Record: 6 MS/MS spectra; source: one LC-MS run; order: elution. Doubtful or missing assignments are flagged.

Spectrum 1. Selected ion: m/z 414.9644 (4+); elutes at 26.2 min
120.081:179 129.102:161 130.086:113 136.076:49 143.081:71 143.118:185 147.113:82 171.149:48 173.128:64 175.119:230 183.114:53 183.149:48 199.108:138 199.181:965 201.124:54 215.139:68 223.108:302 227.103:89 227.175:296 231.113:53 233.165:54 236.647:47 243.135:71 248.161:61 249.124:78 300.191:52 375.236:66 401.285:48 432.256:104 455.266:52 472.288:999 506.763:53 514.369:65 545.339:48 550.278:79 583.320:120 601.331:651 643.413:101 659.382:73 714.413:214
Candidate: APEFLSHDRDQLTK [very likely]
Error: +1.1 ppm
Identified fragments:
ion	m/z
imm. F	120.08
y1-H2O	129.10
y1-NH3	130.09
y1	147.11
y9(2+)	550.28
y2	248.16
y8(2+)	506.76
y4-NH3(2+)	236.65

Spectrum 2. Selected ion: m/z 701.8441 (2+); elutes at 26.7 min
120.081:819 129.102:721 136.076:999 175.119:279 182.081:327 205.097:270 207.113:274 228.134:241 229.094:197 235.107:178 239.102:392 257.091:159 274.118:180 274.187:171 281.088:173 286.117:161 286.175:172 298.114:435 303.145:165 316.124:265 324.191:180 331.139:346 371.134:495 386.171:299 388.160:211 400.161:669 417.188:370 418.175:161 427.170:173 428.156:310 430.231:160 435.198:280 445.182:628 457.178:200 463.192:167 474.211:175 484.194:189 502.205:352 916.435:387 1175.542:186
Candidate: VQEDNSDVIEVR [long shot]
Identified fragments:
ion	m/z
y1	175.12
b2	228.13
y10	1175.54
y2	274.19

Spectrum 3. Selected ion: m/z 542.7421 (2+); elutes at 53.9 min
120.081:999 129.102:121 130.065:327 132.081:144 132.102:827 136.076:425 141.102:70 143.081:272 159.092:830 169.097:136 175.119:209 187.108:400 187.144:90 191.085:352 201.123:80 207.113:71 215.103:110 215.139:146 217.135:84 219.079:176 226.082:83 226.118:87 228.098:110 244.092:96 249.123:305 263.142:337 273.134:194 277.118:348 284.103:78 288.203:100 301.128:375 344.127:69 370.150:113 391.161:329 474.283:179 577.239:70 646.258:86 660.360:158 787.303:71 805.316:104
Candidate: FENWSASMI [near certain]
Error: +0.1 ppm
Identified fragments:
ion	m/z
imm. F	120.08
imm. W	159.09
y1	132.10
int. NW	301.13
int. SM-CO	191.09
b2	277.12
y2	263.14
b3	391.16
a2	249.12
int. NW-CO	273.13
int. SM	219.08
b7-NH3	805.32
int. EN	244.09
b5-H2O	646.26
int. EN-H2O	226.08
b4	577.24

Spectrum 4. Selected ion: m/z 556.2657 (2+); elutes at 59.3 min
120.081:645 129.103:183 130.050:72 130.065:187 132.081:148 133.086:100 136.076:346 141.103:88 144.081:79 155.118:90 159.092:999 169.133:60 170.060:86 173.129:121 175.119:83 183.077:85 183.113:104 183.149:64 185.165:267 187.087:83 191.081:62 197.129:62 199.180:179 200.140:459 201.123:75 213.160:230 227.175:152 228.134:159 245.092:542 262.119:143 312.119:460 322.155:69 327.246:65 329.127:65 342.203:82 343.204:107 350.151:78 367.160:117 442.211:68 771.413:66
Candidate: NISAMGLYWG [long shot]
Identified fragments:
ion	m/z
imm. W	159.09
a2	200.14
imm. Y	136.08
b2	228.13
y2	262.12

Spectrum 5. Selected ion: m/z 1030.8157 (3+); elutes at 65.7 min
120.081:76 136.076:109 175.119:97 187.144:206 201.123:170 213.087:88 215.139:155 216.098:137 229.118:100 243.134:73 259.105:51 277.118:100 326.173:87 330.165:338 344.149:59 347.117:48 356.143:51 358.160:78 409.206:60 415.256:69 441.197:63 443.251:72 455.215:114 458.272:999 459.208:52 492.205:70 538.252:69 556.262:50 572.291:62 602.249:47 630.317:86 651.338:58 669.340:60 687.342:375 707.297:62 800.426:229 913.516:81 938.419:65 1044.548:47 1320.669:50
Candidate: IEDSSPHATPEEYSQVFEMLLGGDPSVR [very likely]
Error: -1.1 ppm
Identified fragments:
ion	m/z
y4	458.27
y7	687.34
a3	330.17
y8	800.43
a2	215.14
int. SQ	216.10
imm. Y	136.08
int. FE	277.12
y1	175.12
int. DP	213.09
y6	630.32
y9	913.52
b3	358.16
imm. F	120.08
b2	243.13
b9	938.42
int. PEE	356.14
y12	1320.67
y10	1044.55

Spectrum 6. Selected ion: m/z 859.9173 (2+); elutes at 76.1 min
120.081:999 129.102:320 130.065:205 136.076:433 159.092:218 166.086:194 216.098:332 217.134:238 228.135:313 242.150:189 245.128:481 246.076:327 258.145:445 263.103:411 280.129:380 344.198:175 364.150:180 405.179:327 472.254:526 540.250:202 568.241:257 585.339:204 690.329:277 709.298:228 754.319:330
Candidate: SGLM(ox)YWPFVQLTNF [very likely]
Error: +1.5 ppm
Identified fragments:
ion	m/z
imm. F	120.08
int. PFVQ	472.25
int. PF	245.13
b3	258.15
imm. Y	136.08
y2-NH3	263.10
y2	280.13
int. TN	216.10
b6	754.32
b4	405.18
int. VQ	228.14
b6-CH4SO	690.33
b5	568.24
int. PF-CO	217.13
imm. W	159.09
int. PFVQL	585.34
a5	540.25
y1	166.09
int. QL	242.15
y3-NH3	364.15
int. PFV	344.20

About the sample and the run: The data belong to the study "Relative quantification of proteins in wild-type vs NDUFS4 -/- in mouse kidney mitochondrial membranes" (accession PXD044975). Sample organism: Mus musculus. The sample: material: kidney mitochondrial membranes; genotype: wild type; health: healthy; time: age 4-5 weeks. Peptides were produced with trypsin as the protease. Measured on Q Exactive HF (HCD).